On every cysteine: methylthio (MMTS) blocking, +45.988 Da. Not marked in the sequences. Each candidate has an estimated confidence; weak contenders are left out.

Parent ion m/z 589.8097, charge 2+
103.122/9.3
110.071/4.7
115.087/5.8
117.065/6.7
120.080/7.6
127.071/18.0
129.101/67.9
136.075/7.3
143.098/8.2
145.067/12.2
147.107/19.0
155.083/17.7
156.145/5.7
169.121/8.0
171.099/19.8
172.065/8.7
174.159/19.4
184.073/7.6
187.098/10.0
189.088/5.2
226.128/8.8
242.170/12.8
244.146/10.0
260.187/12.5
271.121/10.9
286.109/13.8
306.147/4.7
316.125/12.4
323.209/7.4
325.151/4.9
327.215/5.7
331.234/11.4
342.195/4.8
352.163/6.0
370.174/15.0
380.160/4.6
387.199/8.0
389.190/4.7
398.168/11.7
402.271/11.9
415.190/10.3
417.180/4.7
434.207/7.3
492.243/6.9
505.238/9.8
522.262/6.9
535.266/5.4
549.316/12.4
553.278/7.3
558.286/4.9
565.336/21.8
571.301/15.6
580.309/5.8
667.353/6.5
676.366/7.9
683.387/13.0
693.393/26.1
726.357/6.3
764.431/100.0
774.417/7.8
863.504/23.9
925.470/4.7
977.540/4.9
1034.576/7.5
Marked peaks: 117.065 a2, 129.101 y1-H2O, 136.075 immonium Y, 184.073 b3-H2O, 306.147 internal YAA, 316.125 b4, 331.234 y3, 387.199 a5, 398.168 b5-NH3, 402.271 y4, 415.190 b5, 434.207 internal AQYA, 565.336 y5, 676.366 y6-NH3, 693.393 y6, 764.431 y7, 863.504 y8, 977.540 y9
Possible identities: {"GSGNVAQYAALK": "99%"}
Mods: none
Molecular formula: C51H83N15O17
Precursor mass error: -3.6 ppm
Share of listed intensity explained: 45%
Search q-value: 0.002
Peptide ends: one end was not made by the enzyme
Stretches of unproven order: G1-G3, A10-K12

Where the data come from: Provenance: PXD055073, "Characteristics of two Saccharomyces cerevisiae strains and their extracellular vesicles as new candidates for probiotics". The material is from Saccharomyces cerevisiae. Proteolysis: trypsin. The mass spectrometer used for acquisition was Q Exactive.